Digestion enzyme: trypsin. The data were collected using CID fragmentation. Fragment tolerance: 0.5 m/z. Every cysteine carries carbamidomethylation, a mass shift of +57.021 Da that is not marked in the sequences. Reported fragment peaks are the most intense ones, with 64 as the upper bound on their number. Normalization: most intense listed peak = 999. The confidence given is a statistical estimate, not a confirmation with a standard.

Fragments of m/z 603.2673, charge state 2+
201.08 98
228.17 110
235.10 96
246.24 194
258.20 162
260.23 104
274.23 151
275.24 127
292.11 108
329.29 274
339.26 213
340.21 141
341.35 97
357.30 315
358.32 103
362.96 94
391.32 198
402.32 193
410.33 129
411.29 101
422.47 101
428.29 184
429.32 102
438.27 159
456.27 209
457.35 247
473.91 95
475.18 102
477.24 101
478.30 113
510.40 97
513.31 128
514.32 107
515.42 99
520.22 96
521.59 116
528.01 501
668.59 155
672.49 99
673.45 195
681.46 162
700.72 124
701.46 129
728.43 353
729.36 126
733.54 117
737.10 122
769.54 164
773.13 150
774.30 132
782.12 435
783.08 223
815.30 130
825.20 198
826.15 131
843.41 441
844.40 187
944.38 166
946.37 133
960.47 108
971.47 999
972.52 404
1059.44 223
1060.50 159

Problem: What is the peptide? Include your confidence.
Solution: SM(ox)GADEAHMIK
Estimated probability: 99%
Other contenders: none close

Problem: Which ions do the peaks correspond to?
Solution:
- 260.23: y2
- 391.32: y3
- 728.43: y6
- 843.41: y7
- 971.47: y9
- 235.10: b2
- 292.11: b3
- 815.30: b8
- 946.37: b9
- 1059.44: b10
- 729.36: y6 isotope
- 844.40: y7 isotope
- 972.52: y9 isotope
- 1060.50: b10 isotope

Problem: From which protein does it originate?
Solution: Alanine--tRNA ligase (alaS, P61698, Bdellovibrio bacteriovorus), residues 451 to 461.

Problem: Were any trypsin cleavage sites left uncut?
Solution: No.